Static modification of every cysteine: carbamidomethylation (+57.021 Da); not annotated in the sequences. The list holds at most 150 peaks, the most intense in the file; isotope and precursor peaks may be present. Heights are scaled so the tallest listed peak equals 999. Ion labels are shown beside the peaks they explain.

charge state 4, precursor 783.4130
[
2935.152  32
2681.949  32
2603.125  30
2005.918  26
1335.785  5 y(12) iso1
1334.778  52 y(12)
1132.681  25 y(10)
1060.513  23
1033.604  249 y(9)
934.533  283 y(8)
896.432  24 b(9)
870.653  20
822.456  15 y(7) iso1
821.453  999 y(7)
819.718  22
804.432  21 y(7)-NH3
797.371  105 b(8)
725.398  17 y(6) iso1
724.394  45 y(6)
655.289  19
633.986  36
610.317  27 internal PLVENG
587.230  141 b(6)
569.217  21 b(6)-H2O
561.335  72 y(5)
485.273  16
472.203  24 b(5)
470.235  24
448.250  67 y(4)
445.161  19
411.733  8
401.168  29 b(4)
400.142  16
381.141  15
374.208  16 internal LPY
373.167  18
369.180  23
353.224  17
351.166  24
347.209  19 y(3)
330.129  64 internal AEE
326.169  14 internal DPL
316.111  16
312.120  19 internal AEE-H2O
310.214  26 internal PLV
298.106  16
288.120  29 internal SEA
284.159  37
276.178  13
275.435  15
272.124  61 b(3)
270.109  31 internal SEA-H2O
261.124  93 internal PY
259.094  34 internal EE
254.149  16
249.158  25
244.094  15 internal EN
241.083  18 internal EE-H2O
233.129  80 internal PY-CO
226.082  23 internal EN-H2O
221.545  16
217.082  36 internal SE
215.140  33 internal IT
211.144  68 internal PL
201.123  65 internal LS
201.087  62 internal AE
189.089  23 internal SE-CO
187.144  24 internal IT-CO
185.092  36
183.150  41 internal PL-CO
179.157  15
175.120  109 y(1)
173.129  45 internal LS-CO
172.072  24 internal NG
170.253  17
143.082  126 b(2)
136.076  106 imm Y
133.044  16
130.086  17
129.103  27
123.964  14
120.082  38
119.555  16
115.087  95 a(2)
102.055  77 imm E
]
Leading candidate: AAEEADPLVENGLSEASITTVVLPYITTAR [secure, 99%]
Modified residues: none
Elemental formula: C137H224N34O49
Monoisotopic mass: 3129.6081 Da
Precursor error: +4.7 ppm
Matched intensity: 83%
Bond coverage: 17 of 29
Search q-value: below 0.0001
Source protein: Dipeptidase (HMPREF9195_00559, A0AA87NTU3)
Protein positions: 123-152
Neutral mass: 3129.623 Da
Order not fixed by the main ion series: P7-L8, E10-I18, T28-A29

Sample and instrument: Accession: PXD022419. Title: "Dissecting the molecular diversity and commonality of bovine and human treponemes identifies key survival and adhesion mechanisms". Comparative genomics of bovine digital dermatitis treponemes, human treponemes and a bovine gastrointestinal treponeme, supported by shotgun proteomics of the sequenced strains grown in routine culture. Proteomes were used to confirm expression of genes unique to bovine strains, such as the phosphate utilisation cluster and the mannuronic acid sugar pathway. Conditions of this sample: material: cell pellet. Peptides were generated by digestion with trypsin. Spectra from Q Exactive.